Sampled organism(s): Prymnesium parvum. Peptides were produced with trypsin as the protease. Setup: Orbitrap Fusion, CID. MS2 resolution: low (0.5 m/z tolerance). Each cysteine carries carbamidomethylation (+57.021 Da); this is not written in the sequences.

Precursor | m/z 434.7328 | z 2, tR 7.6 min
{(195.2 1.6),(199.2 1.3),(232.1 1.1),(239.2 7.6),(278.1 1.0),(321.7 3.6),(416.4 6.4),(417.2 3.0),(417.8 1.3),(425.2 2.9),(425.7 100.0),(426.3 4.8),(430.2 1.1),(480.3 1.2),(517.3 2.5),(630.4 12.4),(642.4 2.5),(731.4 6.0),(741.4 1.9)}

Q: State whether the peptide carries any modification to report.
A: No, nothing to report.

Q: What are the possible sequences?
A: HTLSPASR (99%)

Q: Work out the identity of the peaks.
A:
425.7  precursor-H2O^2+
630.4  y6
239.2  b2
731.4  y7
517.3  y5

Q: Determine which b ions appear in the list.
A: b2.

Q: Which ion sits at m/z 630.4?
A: What appears at m/z 630.4 is y6, namely the last 6 residues (LSPASR), charge 1+.

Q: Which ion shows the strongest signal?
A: The peak at m/z 425.7 is the ion precursor-H2O^2+, which here means the whole peptide after loss of water.